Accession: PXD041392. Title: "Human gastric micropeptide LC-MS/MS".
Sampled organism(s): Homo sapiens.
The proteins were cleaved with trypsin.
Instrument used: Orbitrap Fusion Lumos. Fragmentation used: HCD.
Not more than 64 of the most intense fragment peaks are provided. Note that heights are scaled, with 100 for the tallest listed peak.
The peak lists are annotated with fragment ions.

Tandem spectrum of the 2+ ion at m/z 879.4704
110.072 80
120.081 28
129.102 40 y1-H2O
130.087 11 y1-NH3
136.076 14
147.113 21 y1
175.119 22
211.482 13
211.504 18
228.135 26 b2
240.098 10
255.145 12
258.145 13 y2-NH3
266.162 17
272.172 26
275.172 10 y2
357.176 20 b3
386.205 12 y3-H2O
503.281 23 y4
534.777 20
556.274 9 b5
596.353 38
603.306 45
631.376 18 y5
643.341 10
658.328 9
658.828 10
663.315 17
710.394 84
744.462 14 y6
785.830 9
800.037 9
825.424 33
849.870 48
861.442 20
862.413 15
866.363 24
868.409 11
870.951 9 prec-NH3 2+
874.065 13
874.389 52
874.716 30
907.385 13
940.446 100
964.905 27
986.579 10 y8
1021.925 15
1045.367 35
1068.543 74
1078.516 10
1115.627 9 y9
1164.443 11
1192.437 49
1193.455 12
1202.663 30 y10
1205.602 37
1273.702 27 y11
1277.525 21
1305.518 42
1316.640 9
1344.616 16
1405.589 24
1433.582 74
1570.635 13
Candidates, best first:
  LNEQASEEILKVEQK, probability 0.99
Precursor mass error: +3.2 ppm; Matched intensity: 19%; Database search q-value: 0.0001; Protein's organism: Homo sapiens; Precursor neutral mass: 1756.926 Da; Stretches of unproven order: L1-N2, E8-I9, V12-E13